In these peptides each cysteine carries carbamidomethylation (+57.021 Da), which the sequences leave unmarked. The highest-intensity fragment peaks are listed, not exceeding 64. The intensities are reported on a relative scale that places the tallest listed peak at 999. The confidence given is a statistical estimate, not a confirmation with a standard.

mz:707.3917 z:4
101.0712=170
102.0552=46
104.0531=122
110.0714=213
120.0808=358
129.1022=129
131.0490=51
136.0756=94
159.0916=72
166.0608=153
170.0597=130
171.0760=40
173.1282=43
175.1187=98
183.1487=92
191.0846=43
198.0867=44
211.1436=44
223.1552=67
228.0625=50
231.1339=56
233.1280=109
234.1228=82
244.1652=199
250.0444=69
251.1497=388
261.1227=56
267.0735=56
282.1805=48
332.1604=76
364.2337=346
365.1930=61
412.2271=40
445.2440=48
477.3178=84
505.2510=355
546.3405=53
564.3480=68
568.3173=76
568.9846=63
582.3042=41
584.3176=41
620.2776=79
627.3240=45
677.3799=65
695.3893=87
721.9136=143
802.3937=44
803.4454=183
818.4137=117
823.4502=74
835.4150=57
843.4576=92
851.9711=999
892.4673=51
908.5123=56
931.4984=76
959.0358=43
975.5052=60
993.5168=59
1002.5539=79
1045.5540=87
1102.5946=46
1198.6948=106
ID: IHLISMQSTIPYALRIQLKDWSGR
Est. probability: 99%
Molecular formula: C128H208N36O34S | Precursor error: +0.1 ppm | Bonds covered: 15 of 23 | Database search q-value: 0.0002 | Source protein: Fibrinogen gamma chain (Fgg, P02680) | Taxon: Rattus norvegicus | Measured neutral mass: 2825.538 Da | Order not shown by the fragments: I1-H2, A13-R15, I16-K19, W21-G23
Interpreted peaks:
m/z 101.0712: immonium Q
m/z 104.0531: immonium M
m/z 110.0714: immonium H
m/z 136.0756: immonium Y
m/z 159.0916: immonium W
m/z 175.1187: y1
m/z 183.1487: internal IP-CO
m/z 211.1436: internal IP
m/z 223.1552: a2
m/z 233.1280: internal PY-CO
m/z 251.1497: b2
m/z 261.1227: internal PY
m/z 332.1604: internal ISM
m/z 364.2337: b3
m/z 412.2271: b7++
m/z 445.2440: internal LISM
m/z 477.3178: b4
m/z 505.2510: y4
m/z 546.3405: b5-H2O
m/z 564.3480: b5
m/z 568.3173: y14+++
m/z 620.2776: y5
m/z 677.3799: b6-H2O
m/z 695.3893: b6
m/z 721.9136: y12++
m/z 803.4454: y13++
m/z 823.4502: b7
m/z 851.9711: y14++
m/z 892.4673: b8-H2O
m/z 908.5123: y15++
m/z 959.0358: y16++
m/z 993.5168: b9-H2O
m/z 1002.5539: y17++
m/z 1102.5946: y9

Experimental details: The sample material stems from Rattus norvegicus. Recorded for this sample: method: nanoLC-MS/MS, data-dependent acquisition, label-free. Digestion of the proteins employed trypsin.